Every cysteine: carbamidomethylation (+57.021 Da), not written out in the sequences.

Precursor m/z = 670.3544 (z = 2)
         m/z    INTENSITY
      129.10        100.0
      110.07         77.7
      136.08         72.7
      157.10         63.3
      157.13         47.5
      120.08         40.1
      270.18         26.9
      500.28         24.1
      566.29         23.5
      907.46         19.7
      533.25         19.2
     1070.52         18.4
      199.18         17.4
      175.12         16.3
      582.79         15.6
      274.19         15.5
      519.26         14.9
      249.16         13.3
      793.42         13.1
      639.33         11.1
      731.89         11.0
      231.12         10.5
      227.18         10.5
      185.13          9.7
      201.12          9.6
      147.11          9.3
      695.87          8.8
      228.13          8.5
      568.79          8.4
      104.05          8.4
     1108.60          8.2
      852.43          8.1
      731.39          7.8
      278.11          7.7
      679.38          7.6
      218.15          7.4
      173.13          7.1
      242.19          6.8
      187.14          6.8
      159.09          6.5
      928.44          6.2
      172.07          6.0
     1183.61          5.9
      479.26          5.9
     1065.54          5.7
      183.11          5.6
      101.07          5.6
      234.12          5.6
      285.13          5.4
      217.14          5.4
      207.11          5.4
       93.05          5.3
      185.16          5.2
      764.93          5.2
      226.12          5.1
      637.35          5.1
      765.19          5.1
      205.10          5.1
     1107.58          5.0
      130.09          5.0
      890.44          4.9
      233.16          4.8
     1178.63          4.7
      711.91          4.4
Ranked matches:
- (carb)-LLYNNISNFAK (highly likely, 90%)
Chemical formula: C61H94N16O18 | Bonds covered: 9 of 10 | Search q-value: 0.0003 | Source protein: Clathrin heavy chain (NEMVEDRAFT_v1g163153, A7RVC0) | Organism: Nematostella vectensis | Order not fixed by the main ion series: N8-F9
Peak assignments:
y1+ 147.11
y2+ 218.15
y4+ 479.26
y5+ 566.29
y6+ 679.38
y7+ 793.42
y8+ 907.46
y9+ 1070.52
y10+ 1183.61
b1+ 157.10
b2+ 270.18
y1-NH3+ 130.09
y2-NH3+ 201.12
y8-NH3+ 890.44
a1+ 129.10
a2+ 242.19
internal-NI 228.13
internal-YN 278.11
imm(F) 120.08
imm(Y) 136.08

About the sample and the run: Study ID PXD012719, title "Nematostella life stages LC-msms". The sample was prepared from Nematostella vectensis. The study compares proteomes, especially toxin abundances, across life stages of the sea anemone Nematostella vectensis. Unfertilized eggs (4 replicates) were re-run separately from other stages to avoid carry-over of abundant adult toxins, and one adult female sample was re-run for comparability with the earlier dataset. Enzyme: trypsin. Mass spectrometer: Q Exactive. Fragmentation method: HCD.